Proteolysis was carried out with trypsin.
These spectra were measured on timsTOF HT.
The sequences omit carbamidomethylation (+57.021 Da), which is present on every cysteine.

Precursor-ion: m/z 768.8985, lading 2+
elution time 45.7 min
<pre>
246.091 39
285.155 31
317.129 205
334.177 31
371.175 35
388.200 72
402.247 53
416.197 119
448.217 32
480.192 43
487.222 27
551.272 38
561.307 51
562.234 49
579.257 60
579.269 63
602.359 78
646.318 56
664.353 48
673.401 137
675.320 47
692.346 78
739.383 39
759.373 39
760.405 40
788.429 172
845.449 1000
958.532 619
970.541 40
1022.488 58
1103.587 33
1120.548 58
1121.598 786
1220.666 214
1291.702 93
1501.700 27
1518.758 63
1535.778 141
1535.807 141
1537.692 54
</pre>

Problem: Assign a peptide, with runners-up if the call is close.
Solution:
1. MNAVYLGDASLGLGR - very strong

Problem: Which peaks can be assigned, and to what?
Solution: 246.091 -> b2, 285.155 -> internal NAV, 317.129 -> b3, 334.177 -> internal AVY, 388.200 -> a4, 402.247 -> y4, 416.197 -> b4, 448.217 -> internal NAVY, 561.307 -> y11²⁺, 562.234 -> b5-NH3, 579.257 -> b5, 602.359 -> y6, 664.353 -> a6, 673.401 -> y7, 675.320 -> b6-NH3, 692.346 -> b6, 788.429 -> y8, 845.449 -> y9, 958.532 -> y10, 1103.587 -> y11-H2O, 1121.598 -> y11, 1220.666 -> y12, 1291.702 -> y13

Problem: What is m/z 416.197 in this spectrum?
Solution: The peak at m/z 416.197 is the ion b4, which here means the first 4 residues (MNAV), charge 1+.

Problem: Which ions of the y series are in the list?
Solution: y4, y6, y7, y8, y9, y10, y11, y12 and y13.